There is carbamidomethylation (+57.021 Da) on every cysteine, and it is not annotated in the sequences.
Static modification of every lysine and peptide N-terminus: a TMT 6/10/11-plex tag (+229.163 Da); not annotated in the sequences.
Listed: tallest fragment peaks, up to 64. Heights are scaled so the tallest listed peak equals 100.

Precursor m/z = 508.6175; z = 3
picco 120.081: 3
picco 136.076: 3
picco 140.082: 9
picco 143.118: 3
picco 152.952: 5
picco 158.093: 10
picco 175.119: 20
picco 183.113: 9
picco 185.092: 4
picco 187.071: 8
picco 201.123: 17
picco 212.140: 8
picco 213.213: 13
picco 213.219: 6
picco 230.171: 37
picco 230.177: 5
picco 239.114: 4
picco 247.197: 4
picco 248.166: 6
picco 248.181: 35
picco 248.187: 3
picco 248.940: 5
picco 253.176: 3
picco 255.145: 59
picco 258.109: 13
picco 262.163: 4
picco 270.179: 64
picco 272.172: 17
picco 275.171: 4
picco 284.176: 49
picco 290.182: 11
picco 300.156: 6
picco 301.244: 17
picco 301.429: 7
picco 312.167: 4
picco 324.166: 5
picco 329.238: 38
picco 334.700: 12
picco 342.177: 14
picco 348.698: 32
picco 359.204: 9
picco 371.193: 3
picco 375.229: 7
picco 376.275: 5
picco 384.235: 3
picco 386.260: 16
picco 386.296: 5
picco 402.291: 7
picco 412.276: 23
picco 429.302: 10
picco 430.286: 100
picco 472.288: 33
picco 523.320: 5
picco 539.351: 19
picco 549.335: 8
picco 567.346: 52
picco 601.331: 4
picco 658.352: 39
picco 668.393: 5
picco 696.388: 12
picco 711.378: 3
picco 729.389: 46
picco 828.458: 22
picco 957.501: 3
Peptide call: VTHEVAGELSPR
Reliability: very high
Modified residues: only the fixed ones | Molecular formula: C63[13C]4H111N18[15N]O21 | Intensity explained: 73% | Backbone bonds with an ion: 11 of 11 | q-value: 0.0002 | Source protein: Inactive tyrosine-protein kinase PEAK1 (Peak1, Q69Z38) | Protein positions: 1041-1052 | Species: Mus musculus | Precursor neutral mass: 1522.831 Da | Order taken from the database: none
Interpreted peaks: 158.093: y1-NH3 | 175.119: y1 | 183.113: internal-LS-H2O | 185.092: internal-SP | 187.071: internal-GE | 201.123: internal-LS | 230.171: tag ion | 239.114: internal-TH | 255.145: y2-NH3 | 258.109: internal-AGE | 272.172: y2 | 275.171: b3-H2O^2 | 284.176: b3^2 | 300.156: internal-EVA | 301.244: a1 | 329.238: b1 | 342.177: y3-NH3 | 348.698: b4^2 | 359.204: y3 | 371.193: internal-AGEL | 402.291: a2 | 412.276: b2-H2O | 430.286: b2 | 472.288: y4 | 539.351: a3 | 549.335: b3-H2O | 567.346: b3 | 601.331: y5 | 658.352: y6 | 668.393: a4 | 696.388: b4 | 711.378: y7-H2O | 729.389: y7 | 828.458: y8 | 957.501: y9

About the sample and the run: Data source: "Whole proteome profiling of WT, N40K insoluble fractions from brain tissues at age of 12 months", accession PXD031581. The sample material stems from Mus musculus. Sample details: run type: fraction series; material: hippocampus; time: 12 months of age; extract: RIPA-insoluble fraction (8 M urea, 2% SDS); tmt mix: wild type and N40K transgenic; fraction: 33. Digest: trypsin. Note that the data were acquired on Q Exactive HF with HCD fragmentation.